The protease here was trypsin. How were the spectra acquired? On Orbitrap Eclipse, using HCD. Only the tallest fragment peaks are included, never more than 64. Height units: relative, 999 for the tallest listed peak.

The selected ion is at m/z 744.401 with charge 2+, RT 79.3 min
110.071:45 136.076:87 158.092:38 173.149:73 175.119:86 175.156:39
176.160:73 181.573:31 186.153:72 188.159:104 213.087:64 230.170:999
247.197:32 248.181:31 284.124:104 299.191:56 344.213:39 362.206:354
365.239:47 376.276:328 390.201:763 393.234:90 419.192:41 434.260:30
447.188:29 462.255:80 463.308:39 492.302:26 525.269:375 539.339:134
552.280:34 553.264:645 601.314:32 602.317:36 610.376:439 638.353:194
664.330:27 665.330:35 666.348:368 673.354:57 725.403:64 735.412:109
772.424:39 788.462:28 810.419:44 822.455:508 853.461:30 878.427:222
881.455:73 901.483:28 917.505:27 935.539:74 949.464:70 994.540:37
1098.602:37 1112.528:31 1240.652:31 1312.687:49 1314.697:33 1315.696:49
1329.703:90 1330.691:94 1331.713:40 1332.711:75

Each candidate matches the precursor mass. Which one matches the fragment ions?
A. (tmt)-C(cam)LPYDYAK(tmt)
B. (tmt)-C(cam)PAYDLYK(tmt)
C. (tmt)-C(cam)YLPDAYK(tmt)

Answer: C

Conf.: almost certain, 99%
Marked peaks: {"whole tag": 230.170, "b1": 390.201, "b2": 553.264, "y5": 822.455, "y3": 610.376, "a2": 525.269, "b3": 666.348, "a1": 362.206, "y1": 376.276, "b5": 878.427, "a3": 638.353, "y2": 539.339, "int. PDA": 284.124, "immonium Y": 136.076, "y6": 935.539, "b6": 949.464, "y4": 725.403, "int. PD": 213.087, "y7": 1098.602, "b7": 1112.528, "int. PDAY": 447.188}